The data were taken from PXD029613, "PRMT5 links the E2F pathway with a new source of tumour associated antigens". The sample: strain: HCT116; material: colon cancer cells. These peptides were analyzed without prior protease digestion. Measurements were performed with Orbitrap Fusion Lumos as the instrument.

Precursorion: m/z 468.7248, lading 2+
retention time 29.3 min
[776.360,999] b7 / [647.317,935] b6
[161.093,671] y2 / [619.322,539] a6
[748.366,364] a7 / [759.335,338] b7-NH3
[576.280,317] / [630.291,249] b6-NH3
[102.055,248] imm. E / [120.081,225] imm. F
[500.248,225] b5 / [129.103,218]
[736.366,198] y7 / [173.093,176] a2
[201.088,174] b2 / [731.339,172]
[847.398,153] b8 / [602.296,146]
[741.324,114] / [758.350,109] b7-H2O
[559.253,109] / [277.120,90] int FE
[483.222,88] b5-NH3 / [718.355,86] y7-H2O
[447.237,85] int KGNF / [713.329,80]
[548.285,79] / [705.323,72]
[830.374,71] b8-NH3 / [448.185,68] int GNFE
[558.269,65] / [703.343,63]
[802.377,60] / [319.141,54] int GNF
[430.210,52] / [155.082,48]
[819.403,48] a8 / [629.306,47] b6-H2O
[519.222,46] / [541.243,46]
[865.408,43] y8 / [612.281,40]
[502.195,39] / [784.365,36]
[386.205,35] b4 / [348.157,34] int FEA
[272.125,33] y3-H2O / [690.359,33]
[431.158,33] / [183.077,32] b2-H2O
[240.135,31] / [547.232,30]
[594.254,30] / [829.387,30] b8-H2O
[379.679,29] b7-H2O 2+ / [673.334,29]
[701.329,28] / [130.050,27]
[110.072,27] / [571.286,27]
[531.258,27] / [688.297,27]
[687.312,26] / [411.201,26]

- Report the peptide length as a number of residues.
  The peptide is 9 residues long.

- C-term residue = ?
  Alanine, A.

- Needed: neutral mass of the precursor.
  Computed: 935.435 Da. Method: (m/z − 1.00728) × 2.

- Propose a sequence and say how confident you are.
  1. AEKGNFEAA (prob. 99%)

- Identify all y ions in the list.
  y2, y7 and y8.

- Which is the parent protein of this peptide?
  Cyclin-F (CCNF, P41002), residues 95 to 103.

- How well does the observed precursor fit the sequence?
  The mass error is +0.2 ppm, as the calculated m/z is 468.7247.

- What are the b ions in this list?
  b2, b4, b5, b6, b7 and b8.